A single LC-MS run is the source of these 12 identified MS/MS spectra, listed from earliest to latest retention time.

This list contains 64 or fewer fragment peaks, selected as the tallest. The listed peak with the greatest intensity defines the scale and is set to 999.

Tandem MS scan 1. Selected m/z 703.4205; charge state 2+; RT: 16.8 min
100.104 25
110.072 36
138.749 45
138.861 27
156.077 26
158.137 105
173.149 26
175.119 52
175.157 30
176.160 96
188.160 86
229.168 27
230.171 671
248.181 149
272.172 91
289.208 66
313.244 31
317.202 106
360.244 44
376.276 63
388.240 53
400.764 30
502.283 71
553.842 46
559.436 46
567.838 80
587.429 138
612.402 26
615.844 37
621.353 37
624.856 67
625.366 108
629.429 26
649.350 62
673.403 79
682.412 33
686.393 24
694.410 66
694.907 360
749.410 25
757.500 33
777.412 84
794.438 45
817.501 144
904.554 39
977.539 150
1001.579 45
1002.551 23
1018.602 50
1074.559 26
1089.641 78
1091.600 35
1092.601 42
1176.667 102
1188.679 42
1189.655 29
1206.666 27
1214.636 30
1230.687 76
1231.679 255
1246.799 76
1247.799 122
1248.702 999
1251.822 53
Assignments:
y1: 175.119
y2: 272.172
y3: 629.429
y5: 904.554
y6: 1018.602
y7: 1089.641
b1: 317.202
b2: 388.240
b3: 502.283
b4: 649.350
b5: 777.412
b6²⁺: 567.838
y3-NH3: 612.402
y6-NH3: 1001.579
a1: 289.208
a2: 360.244
a4: 621.353
prec-H2O²⁺: 694.410
prec-NH3²⁺: 694.907
tag ion: 230.171
Likeliest peptide: (tmt)-SANFQK(tmt)PR
Confidence: secure

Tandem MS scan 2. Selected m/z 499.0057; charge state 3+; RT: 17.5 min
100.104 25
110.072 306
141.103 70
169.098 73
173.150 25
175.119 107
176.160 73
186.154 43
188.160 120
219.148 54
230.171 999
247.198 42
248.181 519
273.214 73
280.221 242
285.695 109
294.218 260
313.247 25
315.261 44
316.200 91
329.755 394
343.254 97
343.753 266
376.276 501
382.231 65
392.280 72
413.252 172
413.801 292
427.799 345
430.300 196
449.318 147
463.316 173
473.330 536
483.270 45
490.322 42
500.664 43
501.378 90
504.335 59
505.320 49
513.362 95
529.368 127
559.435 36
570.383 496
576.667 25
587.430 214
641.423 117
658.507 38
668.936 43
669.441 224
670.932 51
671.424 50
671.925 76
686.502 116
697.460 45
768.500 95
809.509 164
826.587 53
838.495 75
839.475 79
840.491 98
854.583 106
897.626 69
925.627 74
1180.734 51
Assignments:
y1: 376.276
y2: 473.330
y3: 570.383
y3²⁺: 285.695
y4: 641.423
y6: 809.509
b1: 587.430
b1²⁺: 294.218
b2: 686.502
b2²⁺: 343.753
b3²⁺: 392.280
b4: 854.583
b4²⁺: 427.799
b5: 925.627
b5²⁺: 463.316
a1: 559.435
a2: 658.507
a5: 897.626
tag ion: 230.171
Likeliest peptide: (tmt)-K(tmt)VPAAPPK(tmt)
Confidence: secure

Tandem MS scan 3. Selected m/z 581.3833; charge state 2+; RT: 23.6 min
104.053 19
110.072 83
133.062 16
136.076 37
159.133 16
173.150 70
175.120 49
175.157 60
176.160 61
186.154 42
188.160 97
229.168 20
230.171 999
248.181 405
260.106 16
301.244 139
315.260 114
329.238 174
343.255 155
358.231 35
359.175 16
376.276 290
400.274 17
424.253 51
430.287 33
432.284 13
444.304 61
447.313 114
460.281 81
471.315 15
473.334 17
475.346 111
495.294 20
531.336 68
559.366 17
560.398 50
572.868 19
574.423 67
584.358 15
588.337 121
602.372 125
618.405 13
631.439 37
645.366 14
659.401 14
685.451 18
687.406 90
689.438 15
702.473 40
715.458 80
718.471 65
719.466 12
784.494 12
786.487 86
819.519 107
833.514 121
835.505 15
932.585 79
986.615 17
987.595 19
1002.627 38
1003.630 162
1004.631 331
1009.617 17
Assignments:
y1: 376.276
y2: 447.313
y3: 560.398
y4: 631.439
y5: 718.471
y6: 819.519
b1: 343.255
b2: 444.304
b3: 531.336
b4: 602.372
b5: 715.458
b6: 786.487
y2-NH3: 430.287
b4-H2O: 584.358
a1: 315.260
prec-NH3²⁺: 572.868
tag ion: 230.171
Likeliest peptide: (tmt)-LTSAIAK(tmt)
Confidence: secure

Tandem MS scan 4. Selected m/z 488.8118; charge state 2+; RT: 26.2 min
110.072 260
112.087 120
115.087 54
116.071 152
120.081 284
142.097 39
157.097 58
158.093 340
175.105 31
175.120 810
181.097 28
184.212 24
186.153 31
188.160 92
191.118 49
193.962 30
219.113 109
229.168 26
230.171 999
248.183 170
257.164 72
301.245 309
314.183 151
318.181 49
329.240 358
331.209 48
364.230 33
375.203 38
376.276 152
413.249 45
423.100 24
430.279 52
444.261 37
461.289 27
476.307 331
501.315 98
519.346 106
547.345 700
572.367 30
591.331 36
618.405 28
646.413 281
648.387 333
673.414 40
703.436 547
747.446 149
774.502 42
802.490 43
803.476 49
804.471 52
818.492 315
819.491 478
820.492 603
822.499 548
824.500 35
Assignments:
y1: 175.120
y3: 331.209
y4: 430.279
y5: 501.315
y6: 648.387
b1: 329.240
b2: 476.307
b3: 547.345
b4: 646.413
b5: 703.436
y1-NH3: 158.093
y2-NH3: 257.164
y3-NH3: 314.183
y4-NH3: 413.249
a1: 301.245
a3: 519.346
internal VG: 157.097
internal FA-CO: 191.118
internal FA: 219.113
internal FAV: 318.181
internal FAVG: 375.203
Imm-R-NH3: 112.087
Imm-F: 120.081
tag ion: 230.171
Likeliest peptide: (tmt)-VFAVGVR
Confidence: secure

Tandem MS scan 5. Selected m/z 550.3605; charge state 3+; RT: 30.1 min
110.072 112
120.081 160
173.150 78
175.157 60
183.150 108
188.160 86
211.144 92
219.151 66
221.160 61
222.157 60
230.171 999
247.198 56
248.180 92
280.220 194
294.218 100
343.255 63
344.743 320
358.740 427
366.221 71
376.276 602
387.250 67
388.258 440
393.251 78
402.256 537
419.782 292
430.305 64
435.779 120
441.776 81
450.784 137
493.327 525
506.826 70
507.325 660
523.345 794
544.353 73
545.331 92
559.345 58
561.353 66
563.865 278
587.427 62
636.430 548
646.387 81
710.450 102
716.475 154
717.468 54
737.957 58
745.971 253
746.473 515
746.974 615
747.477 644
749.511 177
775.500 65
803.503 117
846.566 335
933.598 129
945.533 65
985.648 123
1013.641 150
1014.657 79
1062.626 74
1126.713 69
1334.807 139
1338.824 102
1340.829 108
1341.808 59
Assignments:
y1: 376.276
y2: 523.345
y3: 636.430
y4: 749.511
y5: 846.566
y6: 933.598
b1: 587.427
b1²⁺: 294.218
b2: 716.475
b2²⁺: 358.740
b3: 803.503
b3²⁺: 402.256
b4²⁺: 450.784
b5: 1013.641
b5²⁺: 507.325
b6²⁺: 563.865
b3-H2O²⁺: 393.251
b4-H2O²⁺: 441.776
a5: 985.648
prec-H2O³⁺: 544.353
internal PL-CO: 183.150
internal PL: 211.144
Imm-F: 120.081
tag ion: 230.171
Likeliest peptide: (tmt)-K(tmt)ESPLLFK(tmt)
Confidence: secure

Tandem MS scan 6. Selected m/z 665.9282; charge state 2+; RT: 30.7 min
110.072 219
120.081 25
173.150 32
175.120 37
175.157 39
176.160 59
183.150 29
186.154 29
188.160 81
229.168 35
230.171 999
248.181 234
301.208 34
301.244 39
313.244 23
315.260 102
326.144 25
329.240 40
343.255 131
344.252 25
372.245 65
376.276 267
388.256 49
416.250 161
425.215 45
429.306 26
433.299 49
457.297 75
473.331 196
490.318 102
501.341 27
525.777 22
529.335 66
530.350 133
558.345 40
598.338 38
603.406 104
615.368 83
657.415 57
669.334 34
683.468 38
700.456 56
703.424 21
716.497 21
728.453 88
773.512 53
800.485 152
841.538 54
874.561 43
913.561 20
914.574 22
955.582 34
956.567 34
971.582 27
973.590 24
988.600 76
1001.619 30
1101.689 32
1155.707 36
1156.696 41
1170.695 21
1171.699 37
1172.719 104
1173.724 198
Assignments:
y1: 376.276
y2: 490.318
y3: 603.406
y4: 716.497
y5: 773.512
y6: 874.561
y7: 988.600
b1: 343.255
b2: 457.297
b3: 558.345
b4: 615.368
b5: 728.453
b6: 841.538
b7: 955.582
y7-NH3: 971.582
b4-NH3: 598.338
a1: 315.260
a2: 429.306
a3: 530.350
a5: 700.456
prec-NH3²⁺: 657.415
tag ion: 230.171
Likeliest peptide: (tmt)-LNTGILNK(tmt)
Confidence: secure

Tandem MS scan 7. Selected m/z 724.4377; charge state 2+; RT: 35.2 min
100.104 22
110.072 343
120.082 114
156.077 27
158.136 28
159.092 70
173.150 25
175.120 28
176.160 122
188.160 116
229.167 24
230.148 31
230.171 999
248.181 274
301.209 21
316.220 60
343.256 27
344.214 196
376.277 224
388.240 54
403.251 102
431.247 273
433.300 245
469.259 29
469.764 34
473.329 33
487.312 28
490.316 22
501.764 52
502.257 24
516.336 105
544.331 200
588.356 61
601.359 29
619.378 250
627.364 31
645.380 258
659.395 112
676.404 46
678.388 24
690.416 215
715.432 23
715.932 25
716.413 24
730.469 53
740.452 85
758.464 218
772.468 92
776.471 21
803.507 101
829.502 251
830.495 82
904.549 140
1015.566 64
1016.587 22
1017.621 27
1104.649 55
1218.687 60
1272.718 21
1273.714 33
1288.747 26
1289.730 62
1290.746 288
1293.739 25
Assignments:
y1: 376.277
y2: 433.300
y3: 619.378
y4: 690.416
y5: 803.507
y6: 904.549
b1: 344.214
b2: 431.247
b3: 544.331
b4: 645.380
b5: 758.464
b6: 829.502
b4-H2O: 627.364
b5-H2O: 740.452
a1: 316.220
a2: 403.251
a3: 516.336
a5: 730.469
prec-H2O²⁺: 715.432
prec-NH3²⁺: 715.932
Imm-W: 159.092
tag ion: 230.171
Likeliest peptide: (tmt)-NSITLAWGK(tmt)
Confidence: probable

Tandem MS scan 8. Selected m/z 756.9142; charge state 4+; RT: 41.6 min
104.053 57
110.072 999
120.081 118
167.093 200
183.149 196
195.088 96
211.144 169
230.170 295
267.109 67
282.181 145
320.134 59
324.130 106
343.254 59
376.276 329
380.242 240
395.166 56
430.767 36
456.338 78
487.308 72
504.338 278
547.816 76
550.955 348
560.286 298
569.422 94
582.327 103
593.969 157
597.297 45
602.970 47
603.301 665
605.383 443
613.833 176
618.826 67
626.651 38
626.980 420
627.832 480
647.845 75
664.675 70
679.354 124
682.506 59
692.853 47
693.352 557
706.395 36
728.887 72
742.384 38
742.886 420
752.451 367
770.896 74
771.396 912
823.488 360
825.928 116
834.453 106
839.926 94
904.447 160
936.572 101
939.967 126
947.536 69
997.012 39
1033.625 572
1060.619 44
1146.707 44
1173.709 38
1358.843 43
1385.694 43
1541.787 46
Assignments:
y1: 376.276
y2: 504.338
y3: 605.383
y4: 752.451
y5: 823.488
y6: 936.572
y7: 1033.625
y8: 1146.707
b3²⁺: 380.242
b4²⁺: 430.767
b6²⁺: 547.816
b7²⁺: 627.832
b8: 1385.694
b8²⁺: 693.352
b9²⁺: 742.886
b10: 1541.787
b10²⁺: 771.396
b11²⁺: 839.926
b11³⁺: 560.286
b12²⁺: 904.447
b12³⁺: 603.301
b13²⁺: 939.967
b13³⁺: 626.980
b14³⁺: 664.675
y2-NH3: 487.308
b7-H2O²⁺: 618.826
internal GH-CO: 167.093
internal LP-CO: 183.149
internal GH: 195.088
internal LP: 211.144
internal HE: 267.109
internal ALP: 282.181
internal GHE: 324.130
internal GHEA: 395.166
Imm-M: 104.053
Imm-H: 110.072
Imm-F: 120.081
tag ion: 230.170
Likeliest peptide: (tmt)-K(tmt)GDTFSC(cam)MVGHEALPLAFTQK(tmt)
Confidence: secure

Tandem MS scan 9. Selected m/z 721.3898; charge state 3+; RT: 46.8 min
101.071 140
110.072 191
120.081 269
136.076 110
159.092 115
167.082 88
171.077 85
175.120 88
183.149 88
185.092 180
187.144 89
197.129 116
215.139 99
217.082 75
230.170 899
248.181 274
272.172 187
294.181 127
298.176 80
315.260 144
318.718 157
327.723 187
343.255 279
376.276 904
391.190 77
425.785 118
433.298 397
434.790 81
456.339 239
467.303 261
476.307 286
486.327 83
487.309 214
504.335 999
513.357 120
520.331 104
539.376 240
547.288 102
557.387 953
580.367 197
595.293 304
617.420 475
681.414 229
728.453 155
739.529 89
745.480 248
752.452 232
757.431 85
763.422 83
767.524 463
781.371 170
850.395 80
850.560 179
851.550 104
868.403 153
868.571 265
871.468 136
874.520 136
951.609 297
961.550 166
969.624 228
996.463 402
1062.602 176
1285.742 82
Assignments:
y1: 376.276
y2: 433.298
y3: 580.367
y4: 681.414
y5: 752.452
b3: 595.293
b4: 781.371
b5: 868.403
b6: 996.463
b5-H2O: 850.395
Imm-Q: 101.071
Imm-F: 120.081
Imm-Y: 136.076
Imm-W: 159.092
tag ion: 230.170
Likeliest peptide: (tmt)-SYDWSQITTVATFGK(tmt)
Confidence: secure

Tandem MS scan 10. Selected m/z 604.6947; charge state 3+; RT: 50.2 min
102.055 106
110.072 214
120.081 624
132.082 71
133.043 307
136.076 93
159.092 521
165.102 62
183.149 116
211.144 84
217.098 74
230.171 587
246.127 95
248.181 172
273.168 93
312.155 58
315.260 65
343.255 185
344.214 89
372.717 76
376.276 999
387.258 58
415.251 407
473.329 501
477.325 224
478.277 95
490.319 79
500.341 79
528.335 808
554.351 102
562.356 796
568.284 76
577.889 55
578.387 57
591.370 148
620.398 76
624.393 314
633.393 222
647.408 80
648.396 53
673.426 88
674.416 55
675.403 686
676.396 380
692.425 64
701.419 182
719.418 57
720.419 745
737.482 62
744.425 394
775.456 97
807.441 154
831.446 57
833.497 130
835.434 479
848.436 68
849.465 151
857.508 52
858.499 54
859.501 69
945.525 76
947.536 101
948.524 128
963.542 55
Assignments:
y1: 376.276
y2: 477.325
y3: 624.393
y4: 737.482
b3: 591.370
b4: 720.419
b5: 833.497
b6: 947.536
Imm-E: 102.055
Imm-F: 120.081
tag ion: 230.171
Likeliest peptide: (tmt)-TFIEINQIFTK(tmt)
Confidence: secure

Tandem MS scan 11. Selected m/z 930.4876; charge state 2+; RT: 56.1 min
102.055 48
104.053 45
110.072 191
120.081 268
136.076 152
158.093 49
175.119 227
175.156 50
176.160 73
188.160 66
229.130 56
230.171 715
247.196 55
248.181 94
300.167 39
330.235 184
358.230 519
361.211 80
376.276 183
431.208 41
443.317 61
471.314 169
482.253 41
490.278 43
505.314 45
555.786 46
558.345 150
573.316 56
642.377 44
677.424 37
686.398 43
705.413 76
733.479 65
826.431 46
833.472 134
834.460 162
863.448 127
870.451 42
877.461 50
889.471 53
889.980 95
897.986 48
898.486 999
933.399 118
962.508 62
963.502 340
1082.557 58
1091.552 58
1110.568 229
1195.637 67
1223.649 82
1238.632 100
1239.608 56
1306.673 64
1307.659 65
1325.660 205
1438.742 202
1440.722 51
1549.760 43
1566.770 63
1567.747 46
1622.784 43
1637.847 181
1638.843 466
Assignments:
y1: 175.119
y4: 490.278
b1: 358.230
b2: 471.314
b3: 558.345
b4: 705.413
b5: 834.460
b6: 963.502
b7: 1110.568
b8: 1223.649
y1-NH3: 158.093
y2-NH3: 229.130
y5-CH4SO: 573.316
y7-CH4SO: 833.472
y8-CH4SO: 962.508
y9-CH4SO: 1091.552
y10-CH4SO: 1238.632
y11-CH4SO: 1325.660
y12-CH4SO: 1438.742
a1: 330.235
a2: 443.317
a4: 677.424
prec-CH4SO²⁺: 898.486
Imm-E: 102.055
Imm-M: 104.053
Imm-F: 120.081
tag ion: 230.171
Likeliest peptide: (tmt)-QLSFEEFIM(ox)LMAR
Confidence: probable
Alternatives: (tmt)-QLSFEEFIMLM(ox)AR (outside chance)
The peaks do not settle the modification site.

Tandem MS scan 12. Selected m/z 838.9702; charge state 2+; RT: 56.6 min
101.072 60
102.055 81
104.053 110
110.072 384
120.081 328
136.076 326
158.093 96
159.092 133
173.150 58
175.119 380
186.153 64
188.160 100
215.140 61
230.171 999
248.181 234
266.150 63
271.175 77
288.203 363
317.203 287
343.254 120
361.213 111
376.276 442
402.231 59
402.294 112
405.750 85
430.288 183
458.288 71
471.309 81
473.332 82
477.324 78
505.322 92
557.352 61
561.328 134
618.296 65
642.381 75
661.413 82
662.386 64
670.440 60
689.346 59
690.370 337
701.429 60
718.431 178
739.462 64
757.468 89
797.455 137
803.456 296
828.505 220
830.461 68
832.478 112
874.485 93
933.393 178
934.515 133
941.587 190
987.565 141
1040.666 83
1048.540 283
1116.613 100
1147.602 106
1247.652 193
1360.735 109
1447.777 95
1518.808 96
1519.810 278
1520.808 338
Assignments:
y1: 175.119
y2: 288.203
y7: 874.485
y8: 987.565
y9: 1116.613
y10: 1247.652
y11: 1360.735
b1: 317.203
b2: 430.288
b3: 561.328
b4: 690.370
b5: 803.456
b7: 1048.540
b8: 1147.602
y1-NH3: 158.093
y2-NH3: 271.175
a2: 402.294
prec-NH3²⁺: 830.461
Imm-E: 102.055
Imm-M: 104.053
tag ion: 230.171
Likeliest peptide: (tmt)-SIMELMNVLELR
Confidence: secure

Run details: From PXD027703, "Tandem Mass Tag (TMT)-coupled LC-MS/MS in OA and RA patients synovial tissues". The sample was obtained from Homo sapiens. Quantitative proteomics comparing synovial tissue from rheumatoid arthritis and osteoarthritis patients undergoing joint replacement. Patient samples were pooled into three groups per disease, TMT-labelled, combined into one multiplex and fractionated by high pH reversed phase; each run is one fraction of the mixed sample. Synovial tissue lysed in SDT buffer (SDS, Tris, DTT), trypsin digestion, TMT labelling, high pH reversed-phase fractionation into fractions, LC-MS/MS on Q Exactive. Protease: trypsin. The measurements used Q Exactive as the mass spectrometer and HCD for fragmentation.